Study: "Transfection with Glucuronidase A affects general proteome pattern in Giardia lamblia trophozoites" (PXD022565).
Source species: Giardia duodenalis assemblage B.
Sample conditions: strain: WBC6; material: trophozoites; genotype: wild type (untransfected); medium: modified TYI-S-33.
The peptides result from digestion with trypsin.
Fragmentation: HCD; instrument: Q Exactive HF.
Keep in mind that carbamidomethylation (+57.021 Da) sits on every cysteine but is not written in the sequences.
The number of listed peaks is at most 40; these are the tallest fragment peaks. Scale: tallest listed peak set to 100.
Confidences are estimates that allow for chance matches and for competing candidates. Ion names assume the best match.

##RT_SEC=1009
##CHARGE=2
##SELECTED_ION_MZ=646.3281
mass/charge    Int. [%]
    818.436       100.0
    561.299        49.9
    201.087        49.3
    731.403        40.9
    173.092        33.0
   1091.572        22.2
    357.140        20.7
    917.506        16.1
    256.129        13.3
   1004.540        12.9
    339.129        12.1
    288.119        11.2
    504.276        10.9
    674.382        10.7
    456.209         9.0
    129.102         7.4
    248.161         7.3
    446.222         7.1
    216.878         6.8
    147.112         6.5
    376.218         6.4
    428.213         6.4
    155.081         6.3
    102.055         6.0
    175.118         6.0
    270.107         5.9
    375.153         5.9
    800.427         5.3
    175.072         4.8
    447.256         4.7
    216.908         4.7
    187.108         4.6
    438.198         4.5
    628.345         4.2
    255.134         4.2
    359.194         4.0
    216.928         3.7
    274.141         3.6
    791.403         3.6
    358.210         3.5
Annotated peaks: y9 (818.44) | y6 (561.30) | b2 (201.09) | y8 (731.40) | a2 (173.09) | y12 (1091.57) | b4-18 (357.14) | y10 (917.51) | int SSV-18 (256.13) | y11 (1004.54) | b3 (288.12) | y5 (504.28) | y7 (674.38) | b5-18 (456.21) | y1-18 (129.10) | y2 (248.16) | y1 (147.11) | y3 (376.22) | imm E (102.06) | b3-18 (270.11) | b4 (375.15) | y9-18 (800.43) | int SS (175.07) | y4 (447.26) | int SV (187.11) | y3-17 (359.19) | int SSV (274.14) | y3-18 (358.21)
Peptide: AESSVSGIGGAQTK
Est. probability: 99%
Also possible: -
Mods: none; Molecular formula: C52H90N16O22; Theoretical neutral mass: 1290.6416 Da; Error: +0.1 ppm; Intensity explained: 87%; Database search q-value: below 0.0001; Precursor neutral mass: 1290.642 Da; Residues whose order the peaks leave open: A1-E2